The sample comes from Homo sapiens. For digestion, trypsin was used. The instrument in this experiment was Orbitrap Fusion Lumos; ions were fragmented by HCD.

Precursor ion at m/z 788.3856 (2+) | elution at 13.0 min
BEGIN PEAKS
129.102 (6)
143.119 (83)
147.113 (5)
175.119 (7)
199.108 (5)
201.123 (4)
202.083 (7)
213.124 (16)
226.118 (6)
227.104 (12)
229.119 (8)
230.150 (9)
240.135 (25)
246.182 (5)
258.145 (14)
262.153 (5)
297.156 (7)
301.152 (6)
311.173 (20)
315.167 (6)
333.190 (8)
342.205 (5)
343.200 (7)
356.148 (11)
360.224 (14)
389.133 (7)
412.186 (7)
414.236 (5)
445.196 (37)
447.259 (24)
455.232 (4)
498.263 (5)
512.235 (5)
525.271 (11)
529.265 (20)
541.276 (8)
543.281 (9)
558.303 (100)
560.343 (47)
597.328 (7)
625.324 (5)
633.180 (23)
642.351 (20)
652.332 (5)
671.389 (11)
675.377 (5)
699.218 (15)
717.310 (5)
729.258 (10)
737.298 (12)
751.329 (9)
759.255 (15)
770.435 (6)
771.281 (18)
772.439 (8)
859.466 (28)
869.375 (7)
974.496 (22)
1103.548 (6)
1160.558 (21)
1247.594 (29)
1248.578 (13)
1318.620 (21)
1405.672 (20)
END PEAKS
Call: (+57.02)-LSASGEDSTIPQASR
Match probability: 0.80
Neutral mass: 1574.757 Da
Peaks accounted for: y1+ at 175.119, y2+ at 262.153, y3+ at 333.190, y5+ at 558.303, y6+ at 671.389, y7+ at 772.439, y8+ at 859.466, y9+ at 974.496, y10+ at 1103.548, y11+ at 1160.558, y12+ at 1247.594, y13+ at 1318.620, y14+ at 1405.672, b2+ at 258.145, b7+ at 717.310, y5-NH3+ at 541.276, b2-H2O+ at 240.135, b3-H2O+ at 311.173, b5-H2O+ at 455.232, a1+ at 143.119, a2+ at 230.150, internal PQ at 226.118, internal PQA at 297.156, internal SGED at 389.133